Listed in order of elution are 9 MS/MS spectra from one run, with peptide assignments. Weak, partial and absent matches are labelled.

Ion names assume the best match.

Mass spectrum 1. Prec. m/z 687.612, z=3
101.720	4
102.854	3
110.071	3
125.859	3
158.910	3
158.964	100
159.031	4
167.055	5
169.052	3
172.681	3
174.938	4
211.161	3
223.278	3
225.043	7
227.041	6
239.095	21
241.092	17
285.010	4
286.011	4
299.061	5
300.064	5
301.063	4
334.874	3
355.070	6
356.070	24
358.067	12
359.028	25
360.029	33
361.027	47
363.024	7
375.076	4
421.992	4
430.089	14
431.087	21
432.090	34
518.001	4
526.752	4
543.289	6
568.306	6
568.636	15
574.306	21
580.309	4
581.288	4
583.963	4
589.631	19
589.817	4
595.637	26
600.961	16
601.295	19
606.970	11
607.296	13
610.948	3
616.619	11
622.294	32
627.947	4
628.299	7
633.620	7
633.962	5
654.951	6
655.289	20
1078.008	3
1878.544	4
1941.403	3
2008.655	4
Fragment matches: none made
Possible sequences: not identified
Neutral mass: 2059.814 Da

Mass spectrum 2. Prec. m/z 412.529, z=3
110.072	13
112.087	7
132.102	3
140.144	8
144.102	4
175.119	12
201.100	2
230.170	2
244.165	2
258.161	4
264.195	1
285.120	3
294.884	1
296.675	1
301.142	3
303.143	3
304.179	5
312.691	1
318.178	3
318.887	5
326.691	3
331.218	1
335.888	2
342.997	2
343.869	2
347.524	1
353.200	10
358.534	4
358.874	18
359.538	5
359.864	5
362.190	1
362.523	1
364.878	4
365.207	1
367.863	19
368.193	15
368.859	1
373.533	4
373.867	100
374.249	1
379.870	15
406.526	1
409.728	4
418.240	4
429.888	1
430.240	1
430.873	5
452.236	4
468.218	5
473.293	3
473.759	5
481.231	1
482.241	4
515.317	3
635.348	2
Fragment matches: none made
Possible sequences: no peptide assigned
Neutral mass: 1234.565 Da

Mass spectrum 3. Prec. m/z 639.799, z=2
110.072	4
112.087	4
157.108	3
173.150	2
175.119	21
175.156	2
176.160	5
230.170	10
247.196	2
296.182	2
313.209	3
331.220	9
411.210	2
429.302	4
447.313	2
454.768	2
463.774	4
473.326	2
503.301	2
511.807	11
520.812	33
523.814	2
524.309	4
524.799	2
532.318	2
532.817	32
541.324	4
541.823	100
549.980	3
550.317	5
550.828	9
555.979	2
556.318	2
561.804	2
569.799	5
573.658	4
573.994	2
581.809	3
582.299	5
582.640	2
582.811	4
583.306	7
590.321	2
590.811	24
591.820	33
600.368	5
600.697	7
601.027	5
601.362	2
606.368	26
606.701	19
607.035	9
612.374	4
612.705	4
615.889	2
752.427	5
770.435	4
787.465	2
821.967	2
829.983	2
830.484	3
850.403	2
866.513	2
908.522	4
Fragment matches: none made
Possible sequences: no confident match
Neutral mass: 1277.583 Da

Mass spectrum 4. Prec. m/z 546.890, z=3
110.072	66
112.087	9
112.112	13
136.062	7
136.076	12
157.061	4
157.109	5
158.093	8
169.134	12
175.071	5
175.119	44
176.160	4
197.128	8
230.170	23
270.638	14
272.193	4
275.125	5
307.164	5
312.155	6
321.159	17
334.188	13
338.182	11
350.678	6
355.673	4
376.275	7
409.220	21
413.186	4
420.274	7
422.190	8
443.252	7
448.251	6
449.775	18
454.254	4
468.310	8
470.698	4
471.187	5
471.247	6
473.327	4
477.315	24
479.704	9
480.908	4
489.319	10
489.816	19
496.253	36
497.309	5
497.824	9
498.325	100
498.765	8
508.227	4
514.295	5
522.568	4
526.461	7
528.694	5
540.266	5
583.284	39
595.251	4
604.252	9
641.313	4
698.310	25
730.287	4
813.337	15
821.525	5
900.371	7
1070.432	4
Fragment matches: none made
Possible sequences: unassigned
Neutral mass: 1637.648 Da

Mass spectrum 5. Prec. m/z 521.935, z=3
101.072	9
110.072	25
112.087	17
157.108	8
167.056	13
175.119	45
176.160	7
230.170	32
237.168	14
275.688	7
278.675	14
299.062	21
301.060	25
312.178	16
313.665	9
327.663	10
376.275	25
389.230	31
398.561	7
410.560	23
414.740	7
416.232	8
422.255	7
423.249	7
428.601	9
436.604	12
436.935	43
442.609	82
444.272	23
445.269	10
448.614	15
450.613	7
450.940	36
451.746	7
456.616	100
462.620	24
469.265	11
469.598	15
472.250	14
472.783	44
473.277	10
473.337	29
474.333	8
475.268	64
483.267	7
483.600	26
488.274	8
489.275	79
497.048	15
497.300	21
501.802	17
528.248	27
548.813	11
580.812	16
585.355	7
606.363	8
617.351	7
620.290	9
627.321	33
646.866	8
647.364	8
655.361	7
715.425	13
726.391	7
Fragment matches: none made
Possible sequences: unidentified
Neutral mass: 1562.783 Da

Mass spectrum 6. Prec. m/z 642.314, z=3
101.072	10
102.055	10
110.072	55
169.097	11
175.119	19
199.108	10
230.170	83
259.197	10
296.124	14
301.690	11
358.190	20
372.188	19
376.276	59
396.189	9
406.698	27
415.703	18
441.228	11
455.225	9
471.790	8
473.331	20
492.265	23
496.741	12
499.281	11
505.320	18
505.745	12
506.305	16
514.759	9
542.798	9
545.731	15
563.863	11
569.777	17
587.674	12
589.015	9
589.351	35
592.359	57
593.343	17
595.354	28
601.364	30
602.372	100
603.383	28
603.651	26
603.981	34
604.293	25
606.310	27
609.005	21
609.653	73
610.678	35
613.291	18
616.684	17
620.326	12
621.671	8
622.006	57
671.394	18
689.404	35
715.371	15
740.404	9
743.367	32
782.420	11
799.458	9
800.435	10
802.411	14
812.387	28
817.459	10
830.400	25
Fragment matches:
  376.276 y1
  743.367 b6
  372.188 b6(2+)
  499.281 y7-H2O(2+)
  542.798 y8-H3PO4(2+)
  812.387 b7-H3PO4
  406.698 b7-H3PO4(2+)
  455.225 b8-H3PO4(2+)
  715.371 a6
  609.653 precursor-H3PO4(3+)
  101.072 Q immonium
  102.055 E immonium
  230.170 cleaved tag
Possible sequences: {"(ac)-MGERARS(ph)PDIEQGK(tmt)": "35%", "(tmt)-FNGGHS(ph)PTQSPEK(tmt) as its M+1 isotope": "15%"}
More than one peptide fits the precursor and some of the fragments.
Neutral mass: 1923.920 Da

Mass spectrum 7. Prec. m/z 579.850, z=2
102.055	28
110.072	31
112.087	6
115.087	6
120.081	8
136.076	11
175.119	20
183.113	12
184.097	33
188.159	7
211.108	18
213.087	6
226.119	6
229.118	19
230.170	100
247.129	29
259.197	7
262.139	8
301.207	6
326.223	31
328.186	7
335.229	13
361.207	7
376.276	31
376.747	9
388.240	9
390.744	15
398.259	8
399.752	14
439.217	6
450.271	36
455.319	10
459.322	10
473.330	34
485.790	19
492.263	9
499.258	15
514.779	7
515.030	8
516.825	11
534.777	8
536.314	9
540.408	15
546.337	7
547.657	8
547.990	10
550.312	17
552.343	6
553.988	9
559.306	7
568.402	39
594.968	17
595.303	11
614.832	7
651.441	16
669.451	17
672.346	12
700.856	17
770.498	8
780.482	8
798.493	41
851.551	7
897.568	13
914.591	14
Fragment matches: none made
Possible sequences: unassigned
Neutral mass: 1157.685 Da

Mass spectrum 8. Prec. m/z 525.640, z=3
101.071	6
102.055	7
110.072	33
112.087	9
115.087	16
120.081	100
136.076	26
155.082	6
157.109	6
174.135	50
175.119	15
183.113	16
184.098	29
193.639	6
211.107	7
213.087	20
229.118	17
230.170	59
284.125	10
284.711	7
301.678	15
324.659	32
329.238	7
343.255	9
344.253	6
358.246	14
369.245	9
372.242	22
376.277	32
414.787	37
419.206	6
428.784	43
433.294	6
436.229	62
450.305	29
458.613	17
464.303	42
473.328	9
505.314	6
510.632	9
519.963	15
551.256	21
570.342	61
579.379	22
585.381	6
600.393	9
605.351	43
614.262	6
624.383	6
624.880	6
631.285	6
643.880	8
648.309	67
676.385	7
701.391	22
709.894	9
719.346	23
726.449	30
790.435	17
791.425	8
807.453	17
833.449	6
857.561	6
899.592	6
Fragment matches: none made
Possible sequences: none found
Neutral mass: 1573.898 Da

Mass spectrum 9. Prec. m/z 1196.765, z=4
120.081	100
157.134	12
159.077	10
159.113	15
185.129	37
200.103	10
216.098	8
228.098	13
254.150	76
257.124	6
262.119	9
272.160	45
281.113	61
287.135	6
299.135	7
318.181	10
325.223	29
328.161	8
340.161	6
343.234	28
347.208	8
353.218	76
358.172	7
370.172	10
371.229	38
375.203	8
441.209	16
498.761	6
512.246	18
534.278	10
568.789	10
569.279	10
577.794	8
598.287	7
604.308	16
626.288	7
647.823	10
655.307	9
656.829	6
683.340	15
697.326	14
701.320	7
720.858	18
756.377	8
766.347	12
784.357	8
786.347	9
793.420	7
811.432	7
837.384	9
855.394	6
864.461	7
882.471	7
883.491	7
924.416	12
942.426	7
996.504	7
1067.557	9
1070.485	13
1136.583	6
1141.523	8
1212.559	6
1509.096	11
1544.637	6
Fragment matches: none made
Possible sequences: unidentified
Neutral mass: 4783.031 Da

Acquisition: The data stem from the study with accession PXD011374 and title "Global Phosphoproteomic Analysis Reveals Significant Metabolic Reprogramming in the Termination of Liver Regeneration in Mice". The sample comes from Mus musculus. The study maps protein phosphorylation in mouse liver at day 5 after partial hepatectomy, the termination phase of liver regeneration. It compares this with control liver. Samples were TMT-labelled and pooled, fractionated by high-pH reverse-phase chromatography, and phosphopeptides were enriched before LC-MS/MS. Cleavage enzyme: trypsin. Tandem mass spectra were obtained on Q Exactive Plus by means of HCD fragmentation.